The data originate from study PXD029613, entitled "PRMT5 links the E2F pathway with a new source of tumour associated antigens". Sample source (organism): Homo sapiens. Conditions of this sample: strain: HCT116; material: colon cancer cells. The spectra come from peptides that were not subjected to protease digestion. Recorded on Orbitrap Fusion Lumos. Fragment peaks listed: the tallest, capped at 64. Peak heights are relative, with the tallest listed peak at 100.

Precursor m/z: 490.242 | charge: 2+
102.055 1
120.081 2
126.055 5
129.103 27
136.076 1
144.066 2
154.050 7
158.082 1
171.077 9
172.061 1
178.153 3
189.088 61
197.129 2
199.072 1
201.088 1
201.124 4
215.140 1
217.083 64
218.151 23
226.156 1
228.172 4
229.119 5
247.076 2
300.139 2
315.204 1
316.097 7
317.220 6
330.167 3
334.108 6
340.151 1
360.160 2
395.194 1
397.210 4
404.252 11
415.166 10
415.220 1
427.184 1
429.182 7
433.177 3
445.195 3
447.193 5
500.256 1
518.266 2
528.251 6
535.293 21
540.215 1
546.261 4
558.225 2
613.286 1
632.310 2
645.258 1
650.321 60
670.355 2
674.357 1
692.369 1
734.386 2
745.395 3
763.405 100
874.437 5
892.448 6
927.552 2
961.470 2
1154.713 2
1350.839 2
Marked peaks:
- y2, 218.151
- y3, 317.220
- y4, 404.252
- y5, 535.293
- y6, 650.321
- y7, 763.405
- y8, 892.448
- b2, 217.083
- b3, 330.167
- b4, 445.195
- y2-NH3, 201.124
- y5-NH3, 518.266
- y6-H2O, 632.310
- y7-H2O, 745.395
- y8-H2O, 874.437
- b2-H2O, 199.072
- b4-H2O, 427.184
- b5-H2O, 558.225
- b6-H2O, 645.258
- a2, 189.088
- int. VK, 228.172
- int. ID, 229.119
- int. DM, 247.076
- int. SVK, 315.204
- int. DMS-H2O, 316.097
- int. DMS, 334.108
- int. IDM, 360.160
- int. DMSV, 433.177
- int. IDMS, 447.193
- E immonium, 102.055
ID: SEIDMSVKA
Confidence: 99%
Mods: none | Calculated mass: 978.4692 Da | Share of listed intensity explained: 78% | Backbone bonds with an ion: 7 of 8 | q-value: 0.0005 | Protein: Sodium-dependent phosphate transporter 1 (SLC20A1, Q8WUM9) | Residues whose order the peaks leave open: K8-A9